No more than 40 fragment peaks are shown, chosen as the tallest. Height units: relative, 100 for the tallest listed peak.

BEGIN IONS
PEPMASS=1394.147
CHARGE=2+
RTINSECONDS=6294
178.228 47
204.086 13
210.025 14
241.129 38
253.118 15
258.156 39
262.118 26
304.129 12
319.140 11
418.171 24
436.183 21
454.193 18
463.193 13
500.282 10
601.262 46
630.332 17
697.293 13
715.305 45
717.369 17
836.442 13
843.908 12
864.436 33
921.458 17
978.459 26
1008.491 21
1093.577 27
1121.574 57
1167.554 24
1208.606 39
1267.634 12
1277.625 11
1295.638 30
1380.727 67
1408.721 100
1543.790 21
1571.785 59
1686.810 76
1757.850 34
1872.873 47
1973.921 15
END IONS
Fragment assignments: 253.118 = y2, 454.193 = y5, 601.262 = y6, 715.305 = y7, 258.156 = b2, 630.332 = b5, 717.369 = b6, 864.436 = b7, 921.458 = b8, 1008.491 = b9, 1121.574 = b10, 1208.606 = b11, 1295.638 = b12, 1408.721 = b13, 1571.785 = b14, 1686.810 = b15, 843.908 = b15(2+), 1757.850 = b16, 1872.873 = b17, 1973.921 = b18, 1167.554 = b21(2+), 436.183 = y5-H2O, 697.293 = y7-H2O, 241.129 = b2-NH3, 1277.625 = b12-H2O, 978.459 = b18-H2O(2+), 836.442 = a7, 1093.577 = a10, 1380.727 = a13, 1543.790 = a14, 262.118 = int. NF, 319.140 = int. NFG
Candidate: TRPQFSFGSLSSIYDADTVNFGGSSF
Confidence: confident, 99%
Modifications: none; Chemical formula: C125H179N31O42; Explained intensity: 88%; Cleavages seen: 19 of 25; Neutral mass: 2786.279 Da; Order not shown by the fragments: T1-R2, P3-F5, G22-S24, S25-F26

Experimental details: The sample material stems from Magallana hongkongensis. Sample conditions: material: larval shell; time: larva. The proteins had been digested by trypsin. Fragmentation was carried out by HCD, with Orbitrap Fusion Lumos as the instrument.